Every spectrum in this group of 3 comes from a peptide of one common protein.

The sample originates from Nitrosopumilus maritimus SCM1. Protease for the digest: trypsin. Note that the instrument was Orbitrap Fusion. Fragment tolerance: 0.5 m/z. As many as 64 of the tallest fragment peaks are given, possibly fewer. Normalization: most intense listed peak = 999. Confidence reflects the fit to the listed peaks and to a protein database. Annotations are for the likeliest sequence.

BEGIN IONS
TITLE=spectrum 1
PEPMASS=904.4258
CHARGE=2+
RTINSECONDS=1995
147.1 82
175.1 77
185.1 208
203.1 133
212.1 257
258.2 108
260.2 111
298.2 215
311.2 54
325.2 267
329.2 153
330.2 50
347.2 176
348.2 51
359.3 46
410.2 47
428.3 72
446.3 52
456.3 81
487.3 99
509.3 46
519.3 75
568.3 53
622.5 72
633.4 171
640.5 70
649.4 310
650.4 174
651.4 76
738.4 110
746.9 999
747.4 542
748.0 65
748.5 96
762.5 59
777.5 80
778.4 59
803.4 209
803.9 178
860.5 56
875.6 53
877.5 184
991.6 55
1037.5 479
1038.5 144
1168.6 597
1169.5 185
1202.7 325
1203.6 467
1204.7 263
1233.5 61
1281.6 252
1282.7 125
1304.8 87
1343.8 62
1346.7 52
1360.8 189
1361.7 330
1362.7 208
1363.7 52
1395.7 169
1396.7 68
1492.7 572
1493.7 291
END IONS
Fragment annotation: 147.1 [y1], 260.2 [y2], 359.3 [y3], 633.4 [y5], 748.5 [y6], 877.5 [y7], 1037.5 [y8], 1168.6 [y9], 1281.6 [y10], 1395.7 [y11], 1492.7 [y12], 746.9 [y12^2], 803.4 [y13^2], 203.1 [b2], 640.5 [b6], 860.5 [y7-17], 185.1 [b2-18], 298.2 [b3-18], 509.3 [b5-18], 622.5 [b6-18], 175.1 [a2], 1038.5 [y8 13C], 1169.5 [y9 13C], 1282.7 [y10 13C], 1396.7 [y11 13C], 1493.7 [y12 13C]
Likeliest peptide: TTLPNLMC[+57.0215]EDNC[+57.0215]VLK
Estimated confidence: 0.99
Runners-up: none in contention

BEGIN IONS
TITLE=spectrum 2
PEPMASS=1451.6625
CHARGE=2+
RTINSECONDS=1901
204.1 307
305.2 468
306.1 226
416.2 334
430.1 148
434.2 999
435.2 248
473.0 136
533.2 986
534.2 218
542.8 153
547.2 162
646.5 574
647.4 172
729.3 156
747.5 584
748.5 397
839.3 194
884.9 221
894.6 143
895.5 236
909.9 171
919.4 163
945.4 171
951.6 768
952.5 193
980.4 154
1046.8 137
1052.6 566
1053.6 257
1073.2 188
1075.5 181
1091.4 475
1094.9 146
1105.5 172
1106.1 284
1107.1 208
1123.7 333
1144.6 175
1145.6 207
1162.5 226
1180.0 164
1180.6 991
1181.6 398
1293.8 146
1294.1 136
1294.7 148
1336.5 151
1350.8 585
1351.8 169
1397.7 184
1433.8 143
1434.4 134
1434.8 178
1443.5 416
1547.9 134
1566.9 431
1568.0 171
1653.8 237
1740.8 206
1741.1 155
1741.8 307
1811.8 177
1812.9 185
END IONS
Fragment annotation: 204.1 [y2], 305.2 [y3], 434.2 [y4], 533.2 [y5], 646.5 [y6], 747.5 [y7], 894.6 [y8], 951.6 [y9], 1052.6 [y10], 1123.7 [y11], 1180.6 [y12], 1293.8 [y13], 1350.8 [y14], 1566.9 [y16], 1653.8 [y17], 1811.8 [y19], 1091.4 [b10], 1162.5 [b11], 1336.5 [b13], 1434.8 [y15-17], 945.4 [b9-18], 1144.6 [b11-18], 1145.6 [b11-17], 1443.5 [precursor-17^2], 435.2 [y4 13C], 534.2 [y5 13C], 647.4 [y6 13C], 952.5 [y9 13C], 1053.6 [y10 13C], 1181.6 [y12 13C], 1351.8 [y14 13C], 1568.0 [y16 13C], 1812.9 [y19 13C]
Likeliest peptide: TAQGTC[+57.0215]DDNQASSDTGLGATGFTLVETGK
Estimated confidence: 0.99
Runners-up: none in contention

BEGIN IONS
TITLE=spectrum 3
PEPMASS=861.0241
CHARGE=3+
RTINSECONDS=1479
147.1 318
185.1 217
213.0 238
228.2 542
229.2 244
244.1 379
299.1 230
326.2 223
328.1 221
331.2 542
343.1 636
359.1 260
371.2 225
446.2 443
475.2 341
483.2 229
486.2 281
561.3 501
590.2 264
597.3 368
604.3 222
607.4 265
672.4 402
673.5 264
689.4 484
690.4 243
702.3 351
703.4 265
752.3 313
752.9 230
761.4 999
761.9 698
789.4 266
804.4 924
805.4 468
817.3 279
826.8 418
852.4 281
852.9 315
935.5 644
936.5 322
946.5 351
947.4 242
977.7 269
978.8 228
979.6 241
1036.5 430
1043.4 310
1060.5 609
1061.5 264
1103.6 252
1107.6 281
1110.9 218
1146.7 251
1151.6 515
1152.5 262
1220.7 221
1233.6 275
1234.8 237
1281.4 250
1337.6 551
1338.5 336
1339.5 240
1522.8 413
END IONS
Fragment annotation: 147.1 [y1], 331.2 [y3], 446.2 [y4], 561.3 [y5], 689.4 [y6], 804.4 [y7], 935.5 [y8], 1036.5 [y9], 1151.6 [y10], 1337.6 [y12], 761.4 [y14^2], 228.2 [b2], 343.1 [b3], 702.3 [b6], 817.3 [b7], 946.5 [b8], 1060.5 [b9], 672.4 [y6-17], 326.2 [b3-17], 1043.4 [b9-17], 789.4 [a7], 690.4 [y6 13C], 805.4 [y7 13C], 936.5 [y8 13C], 947.4 [b8 13C], 1061.5 [b9 13C], 1152.5 [y10 13C], 1338.5 [y12 13C]
Likeliest peptide: INDPDFDENPSGEDTMDQDDALK
Estimated confidence: 0.99
Runners-up: none in contention

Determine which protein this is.
Uncharacterized protein (Nmar_1201, A9A5U2).